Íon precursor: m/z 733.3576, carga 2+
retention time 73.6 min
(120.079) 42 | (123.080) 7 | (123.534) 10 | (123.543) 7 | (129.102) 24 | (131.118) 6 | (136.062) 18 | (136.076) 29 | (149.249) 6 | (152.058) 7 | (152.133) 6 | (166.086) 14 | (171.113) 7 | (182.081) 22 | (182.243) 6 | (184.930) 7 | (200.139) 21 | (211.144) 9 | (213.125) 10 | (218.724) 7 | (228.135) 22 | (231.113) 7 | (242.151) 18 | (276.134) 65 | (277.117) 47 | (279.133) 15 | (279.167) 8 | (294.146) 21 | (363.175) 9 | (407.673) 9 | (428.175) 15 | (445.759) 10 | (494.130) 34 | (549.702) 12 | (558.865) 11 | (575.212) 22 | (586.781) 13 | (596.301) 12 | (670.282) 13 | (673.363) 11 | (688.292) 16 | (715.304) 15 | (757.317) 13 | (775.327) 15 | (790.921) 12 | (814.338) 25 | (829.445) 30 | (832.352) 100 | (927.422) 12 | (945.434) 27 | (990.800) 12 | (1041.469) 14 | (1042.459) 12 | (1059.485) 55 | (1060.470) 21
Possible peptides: {"M(ox)PGSADISGLNLQF": "very strong, 98%"}
Modified residues: oxidation on M1; Molecular formula: C63H100N16O22S; Theoretical neutral mass: 1464.6919 Da; Backbone bonds with an ion: 8 of 13; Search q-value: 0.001; Source protein: Ubiquitin-associated protein 2-like (UBAP2L, Q14157); Location: 505-518; Neutral mass: 1464.701 Da
Explained peaks: b9+ at 832.352, y2-H2O+ at 276.134, b11+ at 1059.485, y2-NH3+ at 277.117, F immonium at 120.079, b10+ at 945.434, b9-H2O+ at 814.338, int LN at 228.135, b6+ at 575.212, y2+ at 294.146, int LN-CO at 200.139, int LQ at 242.151, b7+ at 688.292, b8+ at 775.327, int PGSAD at 428.175, b11-H2O+ at 1041.469, y1+ at 166.086, b7-H2O+ at 670.282, b8-H2O+ at 757.317, b10-H2O+ at 927.422, b11-NH3+ at 1042.459, int GL at 171.113

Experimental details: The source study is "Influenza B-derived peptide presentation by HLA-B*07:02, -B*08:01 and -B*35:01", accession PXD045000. Material from Homo sapiens was analysed. Recorded for this sample: strain: C1R.B*35:01; material: B-lymphoblastoid cells; genotype: transfected with HLA-B*35:01; treatment: uninfected; extract: HLA class I peptides immunopurified with W6/32 antibody; fraction: pool 4. Enzyme: none (no digestion step). Which instrument? Q Exactive.